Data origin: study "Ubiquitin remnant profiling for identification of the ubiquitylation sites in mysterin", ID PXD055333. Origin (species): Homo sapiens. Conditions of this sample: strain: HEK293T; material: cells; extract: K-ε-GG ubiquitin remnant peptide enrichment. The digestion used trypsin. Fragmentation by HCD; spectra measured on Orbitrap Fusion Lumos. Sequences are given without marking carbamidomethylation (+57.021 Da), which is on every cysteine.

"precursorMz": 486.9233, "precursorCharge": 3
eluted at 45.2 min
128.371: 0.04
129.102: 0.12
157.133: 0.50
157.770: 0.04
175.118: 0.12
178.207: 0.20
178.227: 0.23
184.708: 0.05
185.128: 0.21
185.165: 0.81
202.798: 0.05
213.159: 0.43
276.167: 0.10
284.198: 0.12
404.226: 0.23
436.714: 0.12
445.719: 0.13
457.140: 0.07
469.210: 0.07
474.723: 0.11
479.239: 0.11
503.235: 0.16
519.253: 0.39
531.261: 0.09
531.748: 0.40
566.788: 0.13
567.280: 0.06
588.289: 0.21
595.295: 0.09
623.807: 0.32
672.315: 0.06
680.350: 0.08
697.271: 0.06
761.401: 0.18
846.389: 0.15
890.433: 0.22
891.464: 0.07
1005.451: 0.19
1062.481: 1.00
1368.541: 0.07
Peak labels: y1 +R at 175.118, y2 +T at 276.167, y3 +Q at 404.226, y4 +D at 519.253, y5 +K[+114.0429] at 761.401, y6 +E at 890.433, y6++ at 445.719, y7 +D at 1005.451, y7++ at 503.235, y8 +G at 1062.481, y8++ at 531.748, y9++ +I at 588.289, y10++ +A at 623.807, y11++ +L at 680.350, b2 +VL at 213.159, b3 +A at 284.198, y6-H2O++ at 436.714, a2 at 185.165, internal-LA-CO at 157.133, internal-LA at 185.128
Candidate: VLAIGDEK[+114.0429]DQTR
Certainty: 99%
Mods: a diglycine remnant of ubiquitin on K8
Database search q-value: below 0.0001
Protein: General transcription factor 3C polypeptide 1 (GTF3C1, Q12789)
Taxon: Homo sapiens
Stretches of unproven order: none